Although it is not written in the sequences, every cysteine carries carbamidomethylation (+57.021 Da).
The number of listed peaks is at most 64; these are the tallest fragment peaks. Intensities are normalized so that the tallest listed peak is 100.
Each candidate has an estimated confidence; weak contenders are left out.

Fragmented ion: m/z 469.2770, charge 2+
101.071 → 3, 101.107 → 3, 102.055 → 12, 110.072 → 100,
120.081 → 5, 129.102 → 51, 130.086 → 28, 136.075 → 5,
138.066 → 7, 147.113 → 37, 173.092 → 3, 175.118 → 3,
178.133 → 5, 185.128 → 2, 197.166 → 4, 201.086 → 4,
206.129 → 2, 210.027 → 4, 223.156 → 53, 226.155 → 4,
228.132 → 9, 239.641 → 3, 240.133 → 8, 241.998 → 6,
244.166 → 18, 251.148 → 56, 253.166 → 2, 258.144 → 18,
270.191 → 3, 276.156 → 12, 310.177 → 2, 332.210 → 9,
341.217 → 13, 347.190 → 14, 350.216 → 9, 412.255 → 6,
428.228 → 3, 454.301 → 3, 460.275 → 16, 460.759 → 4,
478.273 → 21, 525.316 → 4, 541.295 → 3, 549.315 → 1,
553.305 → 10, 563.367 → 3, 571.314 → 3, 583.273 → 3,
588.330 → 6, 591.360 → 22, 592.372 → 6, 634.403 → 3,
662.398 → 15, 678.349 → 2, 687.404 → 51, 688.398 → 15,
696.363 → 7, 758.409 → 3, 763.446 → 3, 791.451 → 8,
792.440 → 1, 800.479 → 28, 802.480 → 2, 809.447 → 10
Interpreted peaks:
  147.113 y1 +K
  276.156 y2 +E
  347.190 y3 +A
  460.275 y4 +L
  588.330 y5 +Q
  687.404 y6 +V
  800.479 y7 +L
  251.148 b2 +HL
  350.216 b3 +V
  478.273 b4 +Q
  239.641 b4++
  591.360 b5 +L
  662.398 b6 +A
  791.451 b7 +E
  129.102 y1-H2O
  130.086 y1-NH3
  258.144 y2-H2O
  571.314 y5-NH3
  332.210 b3-H2O
  223.156 a2
  563.367 a5
  634.403 a6
  763.446 a7
  460.759 precursor-NH3++
  173.092 AE-CO internal
  185.128 LA internal
  201.086 AE internal
  228.132 VQ internal
  341.217 LVQ internal
  412.255 VQLA internal
  454.301 LVQL internal
  101.071 immonium Q
  101.107 immonium K
  102.055 immonium E
  110.072 immonium H
Candidate peptides:
1. HLVQLAEK: 99%
Elemental formula: C42H72N12O12
Mass error: +0.2 ppm
Taxon: Bacillus subtilis

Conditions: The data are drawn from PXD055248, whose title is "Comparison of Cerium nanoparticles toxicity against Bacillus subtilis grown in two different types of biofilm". The sample was obtained from Bacillus subtilis. Recorded for this sample: strain: NCIB3610. The enzyme used for digestion was trypsin. The experiment used Q Exactive as its mass spectrometer.